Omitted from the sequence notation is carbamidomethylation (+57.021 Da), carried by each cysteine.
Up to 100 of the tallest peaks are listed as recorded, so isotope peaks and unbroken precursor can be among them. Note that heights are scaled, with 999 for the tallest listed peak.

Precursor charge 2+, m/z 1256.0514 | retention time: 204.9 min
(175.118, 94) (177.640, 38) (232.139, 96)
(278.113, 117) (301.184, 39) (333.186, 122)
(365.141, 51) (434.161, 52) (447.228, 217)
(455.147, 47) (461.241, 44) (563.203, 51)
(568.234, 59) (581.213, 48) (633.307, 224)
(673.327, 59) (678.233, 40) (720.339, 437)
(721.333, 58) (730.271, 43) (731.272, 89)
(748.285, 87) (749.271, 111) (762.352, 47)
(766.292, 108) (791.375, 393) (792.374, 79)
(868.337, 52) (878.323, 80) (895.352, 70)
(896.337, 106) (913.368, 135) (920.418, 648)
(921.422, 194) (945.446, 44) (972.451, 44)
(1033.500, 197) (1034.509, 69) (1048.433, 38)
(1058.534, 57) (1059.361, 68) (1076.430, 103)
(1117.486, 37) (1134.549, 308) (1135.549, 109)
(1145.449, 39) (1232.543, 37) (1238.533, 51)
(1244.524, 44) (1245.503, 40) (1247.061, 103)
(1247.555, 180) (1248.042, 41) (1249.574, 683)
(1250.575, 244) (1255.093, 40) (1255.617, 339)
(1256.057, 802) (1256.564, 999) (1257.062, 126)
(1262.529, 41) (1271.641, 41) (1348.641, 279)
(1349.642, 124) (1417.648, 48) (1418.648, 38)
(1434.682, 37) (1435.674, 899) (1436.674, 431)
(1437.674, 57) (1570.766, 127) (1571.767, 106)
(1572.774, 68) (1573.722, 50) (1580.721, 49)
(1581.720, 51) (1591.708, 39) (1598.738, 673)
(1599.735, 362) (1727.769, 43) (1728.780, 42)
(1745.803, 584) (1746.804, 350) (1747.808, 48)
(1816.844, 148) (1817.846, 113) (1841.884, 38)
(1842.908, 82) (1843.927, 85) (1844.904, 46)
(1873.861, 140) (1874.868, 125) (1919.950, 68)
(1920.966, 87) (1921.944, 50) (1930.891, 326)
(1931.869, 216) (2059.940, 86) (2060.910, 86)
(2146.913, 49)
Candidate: YNSSEGGAFYSVDTIEASWNTGR
P(correct): 0.99
Molecular formula: C109H155N29O40
Calculated mass: 2510.0986 Da
Precursor mass error: -4.1 ppm
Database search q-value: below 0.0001
Observed mass: 2510.088 Da
Assignments: 175.118 = y(1), 232.139 = y(2), 333.186 = y(3), 447.228 = y(4), 633.307 = y(5), 720.339 = y(6), 791.375 = y(7), 920.418 = y(8), 1033.500 = y(9), 1134.549 = y(10), 1249.574 = y(11), 1348.641 = y(12), 1435.674 = y(13), 1598.738 = y(14), 1745.803 = y(15), 1816.844 = y(16), 1873.861 = y(17), 1930.891 = y(18), 2059.940 = y(19), 278.113 = b(2), 365.141 = b(3), 581.213 = b(5), 766.292 = b(8), 913.368 = b(9), 1076.430 = b(10), 1262.529 = b(12), 1232.543 = y(11)-NH3, 1580.721 = y(14)-H2O, 434.161 = b(4)-H2O, 563.203 = b(5)-H2O, 678.233 = b(7)-NH3, 748.285 = b(8)-H2O, 749.271 = b(8)-NH3, 895.352 = b(9)-H2O, 896.337 = b(9)-NH3, 1145.449 = b(11)-H2O, 1244.524 = b(12)-H2O, 1245.503 = b(12)-NH3, 1048.433 = a(10), 1256.057 = p^2+, 792.374 = y(7) M+1, 921.422 = y(8) M+1, 1034.509 = y(9) M+1, 1135.549 = y(10) M+1, 1250.575 = y(11) M+1, 1256.564 = p^2+ M+1, 1257.062 = p^2+ M+2, 1349.642 = y(12) M+1, 1436.674 = y(13) M+1, 1437.674 = y(13) M+2, 1581.720 = y(14)-H2O M+1, 1599.735 = y(14) M+1, 1746.804 = y(15) M+1, 1747.808 = y(15) M+2, 1817.846 = y(16) M+1, 1874.868 = y(17) M+1

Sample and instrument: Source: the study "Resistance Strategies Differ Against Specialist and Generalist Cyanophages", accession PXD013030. The sample: organism: Synechococcus; treatment: cyanophage infection. Protease: trypsin. The instrument was Q Exactive, and the fragmentation method was HCD.